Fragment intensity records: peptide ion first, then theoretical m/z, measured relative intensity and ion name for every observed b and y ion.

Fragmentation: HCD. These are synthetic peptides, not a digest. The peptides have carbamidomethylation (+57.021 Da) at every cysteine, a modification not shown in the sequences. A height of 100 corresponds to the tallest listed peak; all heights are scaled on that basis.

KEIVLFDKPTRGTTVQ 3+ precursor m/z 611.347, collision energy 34
147.076	100	y_1
246.145	8	y_2
258.145	10	b_2
371.229	15	b_3
430.235	1	y_8^2
470.297	14	b_4
494.283	6	y_9^2
551.796	2	y_10^2
583.381	12	b_5
586.340	3	b_10^2
625.330	3	y_11^2
661.363	2	y_6
681.872	5	y_12^2
730.450	6	b_6
743.425	5	b_13^2
762.410	4	y_7
787.949	7	y_14^2
793.949	13	b_14^2
843.483	10	b_15^2
845.477	7	b_7
852.470	7	y_15^2
859.463	50	y_8
987.558	7	y_9
1102.585	5	y_10
1249.654	4	y_11

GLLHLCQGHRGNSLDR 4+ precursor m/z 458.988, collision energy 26
171.113	11	b_2
175.119	9	y_1
284.197	1	b_3
290.146	6	y_2
318.834	1	y_8^3
337.841	3	y_9^3
403.230	3	y_3
409.217	4	y_7^2
421.256	4	b_4
433.871	6	y_11^3
440.229	1	b_8^2
448.563	3	b_12^3
471.565	15	y_12^3
477.574	2	b_13^3
477.747	13	y_8^2
490.262	1	y_4
506.258	33	y_9^2
517.252	80	y_13^3
534.340	3	b_5
553.611	2	b_15^3
554.946	100	y_14^3
570.287	19	y_10^2
586.809	1	b_10^2
592.641	1	y_15^3
650.302	22	y_11^2
661.326	3	y_6
672.341	1	b_12^2
694.370	4	b_6
706.844	42	y_12^2
715.857	2	b_13^2
775.374	1	y_13^2

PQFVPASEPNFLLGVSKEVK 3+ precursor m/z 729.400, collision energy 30
147.113	12	y_1
226.119	54	b_2
246.181	9	y_2
373.187	57	b_3
373.724	2	y_7^2
430.266	7	y_8^2
472.255	44	b_4
503.319	2	y_4
590.351	11	y_5
640.345	5	b_6
665.890	21	y_12^2
689.419	6	y_6
727.377	4	b_7
746.441	42	y_7
773.927	5	y_14^2
809.446	5	y_15^2
856.420	23	b_8
857.972	100	y_16^2
859.525	30	y_8
907.507	11	y_17^2
972.609	11	y_9
981.041	6	y_18^2
1045.070	3	y_19^2
1067.516	11	b_10
1119.677	6	y_10
1214.584	6	b_11
1330.773	18	y_12

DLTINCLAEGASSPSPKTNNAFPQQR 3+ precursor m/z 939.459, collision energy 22
229.118	15	b_2
330.166	42	b_3
443.250	9	b_4
528.289	15	y_4
557.293	8	b_5
650.841	13	y_11^2
675.357	4	y_5
694.357	2	y_12^2
717.324	7	b_6
742.884	27	y_13^2
746.394	3	y_6
786.400	19	y_14^2
829.916	26	y_15^2
830.408	33	b_7
860.437	2	y_7
865.434	9	y_16^2
893.945	49	y_17^2
901.445	8	b_8
958.466	44	y_18^2
993.985	64	y_19^2
1030.487	5	b_9
1050.527	33	y_20^2
1071.510	3	b_21^2
1075.528	5	y_9
1087.509	2	b_10
1130.542	37	y_21^2
1158.546	3	b_11
1187.564	100	y_22^2
1193.571	3	b_23^2
1244.106	22	y_23^2
1245.578	4	b_12
1294.630	17	y_24^2

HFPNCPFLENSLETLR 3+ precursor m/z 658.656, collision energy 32
175.119	21	y_1
248.619	9	b_4^2
285.135	38	b_2
288.203	5	y_2
328.634	38	b_5^2
377.160	18	b_6^2
389.251	20	y_3
450.695	3	b_7^2
496.230	19	b_4
507.237	3	b_8^2
518.293	45	y_4
631.377	35	y_5
656.261	100	b_5
659.854	4	y_11^2
718.409	39	y_6
832.452	71	y_7
900.382	58	b_7
961.495	95	y_8
1013.466	15	b_8
1074.579	45	y_9
1142.509	9	b_9
1221.647	5	y_10

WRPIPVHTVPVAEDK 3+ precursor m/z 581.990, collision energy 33
147.113	33	y_1
262.140	34	y_2
325.692	18	b_5^2
329.674	5	y_6^2
343.188	10	b_2
443.756	36	b_7^2
462.219	21	y_4
494.280	54	b_8^2
498.261	20	y_9^2
543.814	11	b_9^2
553.325	23	b_4
561.288	6	y_5
596.322	4	y_11^2
641.875	6	b_11^2
658.341	100	y_6
677.393	2	b_12^2
741.914	5	b_13^2
749.446	87	b_6
757.409	21	y_7
799.428	6	b_14^2
858.457	32	y_8
886.505	6	b_7
987.552	2	b_8
1086.621	8	b_9

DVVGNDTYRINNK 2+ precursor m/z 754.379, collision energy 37
147.113	10	y_1
215.103	100	b_2
261.156	11	y_2
314.171	8	b_3
371.193	2	b_4
375.199	9	y_3
454.751	5	y_7^2
485.235	2	b_5
488.283	6	y_4
569.286	2	y_9^2
597.797	9	y_10^2
624.304	3	b_11^2
644.384	9	y_5
647.331	10	y_11^2
807.447	9	y_6
908.495	37	y_7
1020.474	7	b_9
1023.522	20	y_8
1133.559	3	b_10
1137.565	13	y_9
1194.586	77	y_10
1247.601	4	b_11
1293.655	23	y_11

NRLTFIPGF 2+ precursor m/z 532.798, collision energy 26
166.086	3	y_1
223.108	2	y_2
271.151	1	b_2
316.679	1	b_5^2
320.160	84	y_3
373.221	1	b_6^2
384.235	1	b_3
421.748	1	b_7^2
433.245	2	y_4
450.259	1	b_8^2
485.283	1	b_4
632.352	8	b_5
745.436	100	b_6
899.510	4	b_8

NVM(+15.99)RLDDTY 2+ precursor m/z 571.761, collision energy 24
182.081	77	y_1
214.119	36	b_2
283.129	38	y_2
361.154	8	b_3
373.187	3	b_6^2
398.156	7	y_3
430.700	22	b_7^2
465.205	1	y_7^2
481.224	95	b_8^2
513.183	4	y_4
514.740	13	y_8^2
517.255	10	b_4
626.267	4	y_5
630.339	21	b_5
745.366	27	b_6
782.368	15	y_6
860.393	60	b_7
929.403	97	y_7
961.441	100	b_8
1028.472	2	y_8

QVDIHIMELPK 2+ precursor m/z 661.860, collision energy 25
147.113	9	y_1
228.134	9	b_2
244.166	100	y_2
343.161	3	b_3
357.250	15	y_3
434.241	4	y_7^2
490.784	3	y_8^2
548.297	12	y_9^2
593.304	4	b_5
597.831	3	y_10^2
617.333	14	y_5
706.388	4	b_6
730.417	12	y_6
867.476	20	y_7
966.471	17	b_8
980.560	3	y_8
1095.587	22	y_9

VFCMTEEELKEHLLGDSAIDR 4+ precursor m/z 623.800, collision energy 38
175.119	60	y_1
247.144	21	b_2
290.146	11	y_2
403.230	12	y_3
407.175	10	b_3
474.267	12	y_4
548.791	10	y_10^2
561.299	86	y_5
613.312	1	y_11^2
676.326	17	y_6
677.360	15	y_12^2
733.348	100	y_7
733.902	9	y_13^2
798.423	6	y_14^2
846.432	84	y_8
862.944	8	y_15^2
927.466	7	y_16^2
959.516	37	y_9
977.989	14	y_17^2
1043.510	5	y_18^2
1096.575	34	y_10
1225.617	20	y_11
1353.712	9	y_12